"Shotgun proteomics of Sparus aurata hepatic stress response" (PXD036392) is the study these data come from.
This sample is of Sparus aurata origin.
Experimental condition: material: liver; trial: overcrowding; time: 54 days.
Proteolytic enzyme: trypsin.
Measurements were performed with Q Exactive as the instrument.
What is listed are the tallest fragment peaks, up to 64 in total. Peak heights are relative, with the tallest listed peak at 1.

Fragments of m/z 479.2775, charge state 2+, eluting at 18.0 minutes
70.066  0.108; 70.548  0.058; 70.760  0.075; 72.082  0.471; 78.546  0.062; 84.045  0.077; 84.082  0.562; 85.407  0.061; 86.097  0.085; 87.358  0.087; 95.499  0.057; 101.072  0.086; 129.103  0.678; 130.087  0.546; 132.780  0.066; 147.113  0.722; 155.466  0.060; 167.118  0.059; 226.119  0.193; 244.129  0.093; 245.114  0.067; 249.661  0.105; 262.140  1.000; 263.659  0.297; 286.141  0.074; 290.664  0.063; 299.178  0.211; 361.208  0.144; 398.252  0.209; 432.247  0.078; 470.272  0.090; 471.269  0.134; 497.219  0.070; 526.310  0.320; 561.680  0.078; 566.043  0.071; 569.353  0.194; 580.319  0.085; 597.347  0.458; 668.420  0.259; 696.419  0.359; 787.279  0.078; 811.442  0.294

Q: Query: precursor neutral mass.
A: A neutral mass of 956.540 Da follows from (m/z − 1.00728) × 2.

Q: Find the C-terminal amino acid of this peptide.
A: K = lysine.

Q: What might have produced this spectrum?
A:
#1 RIQQAVDK, confident

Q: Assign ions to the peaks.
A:
| m/z | ion |
|---|---|
| 147.113 | y1 |
| 262.140 | y2 |
| 361.208 | y3 |
| 432.247 | y4 |
| 398.252 | b3 |
| 526.310 | b4 |
| 263.659 | b4^2 |
| 597.347 | b5 |
| 299.178 | b5^2 |
| 696.419 | b6 |
| 811.442 | b7 |
| 129.103 | y1-18 |
| 130.087 | y1-17 |
| 244.129 | y2-18 |
| 245.114 | y2-17 |
| 580.319 | b5-17 |
| 290.664 | b5-17^2 |
| 569.353 | a5 |
| 668.420 | a6 |
| 470.272 | prec-18^2 |
| 286.141 | internal AVD |
| 72.082 | immonium V |
| 84.045 | immonium Q-17 |
| 84.082 | immonium K-17 |
| 86.097 | immonium L/I |
| 101.072 | immonium Q |

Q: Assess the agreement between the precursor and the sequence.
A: The mass error is +0.1 ppm, as the calculated m/z is 479.2774.